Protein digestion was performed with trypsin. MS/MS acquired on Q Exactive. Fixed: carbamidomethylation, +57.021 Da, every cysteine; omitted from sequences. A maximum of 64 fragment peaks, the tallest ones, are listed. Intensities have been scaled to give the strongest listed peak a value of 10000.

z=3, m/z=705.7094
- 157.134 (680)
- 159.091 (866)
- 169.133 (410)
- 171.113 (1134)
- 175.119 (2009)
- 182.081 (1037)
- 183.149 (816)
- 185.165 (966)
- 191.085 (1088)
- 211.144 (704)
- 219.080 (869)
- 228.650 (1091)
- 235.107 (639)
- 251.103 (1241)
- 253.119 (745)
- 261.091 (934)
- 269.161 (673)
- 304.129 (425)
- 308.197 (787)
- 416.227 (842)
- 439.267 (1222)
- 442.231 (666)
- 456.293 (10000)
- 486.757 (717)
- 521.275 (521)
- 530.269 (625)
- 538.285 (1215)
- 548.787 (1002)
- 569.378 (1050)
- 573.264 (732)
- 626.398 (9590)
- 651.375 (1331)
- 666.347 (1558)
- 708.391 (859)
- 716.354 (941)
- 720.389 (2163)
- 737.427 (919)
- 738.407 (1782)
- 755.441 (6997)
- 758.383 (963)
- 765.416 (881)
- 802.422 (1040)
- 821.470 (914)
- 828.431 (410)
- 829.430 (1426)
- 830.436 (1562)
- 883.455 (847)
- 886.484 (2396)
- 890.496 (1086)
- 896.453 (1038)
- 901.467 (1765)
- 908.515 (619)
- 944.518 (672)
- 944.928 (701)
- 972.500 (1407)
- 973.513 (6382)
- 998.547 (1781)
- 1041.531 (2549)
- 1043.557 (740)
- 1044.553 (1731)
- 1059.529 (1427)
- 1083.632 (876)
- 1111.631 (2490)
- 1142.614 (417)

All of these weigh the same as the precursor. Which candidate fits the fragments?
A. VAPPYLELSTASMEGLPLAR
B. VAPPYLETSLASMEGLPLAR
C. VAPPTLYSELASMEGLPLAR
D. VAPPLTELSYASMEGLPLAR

The answer is D. Number of matched b and y ions: 11 for A, 11 for B, 12 for C and 14 for D.

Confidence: very high
Identified fragments: y1 175.119, y4 456.293, y4++ 228.650, y5 569.378, y6 626.398, y7 755.441, y8 886.484, y9 973.513, y10 1044.553, b2 171.113, b7 708.391, b8 821.470, b9 908.515, b11 1142.614, y4-NH3 439.267, y7-H2O 737.427, y7-NH3 738.407, b9-H2O 890.496, internal PL-CO 183.149, internal SM-CO 191.085, internal PL 211.144, internal SM 219.080, internal YA 235.107, internal SY 251.103, internal ME 261.091, internal PPL 308.197, internal PPLTE 538.285, internal PPLTEL 651.375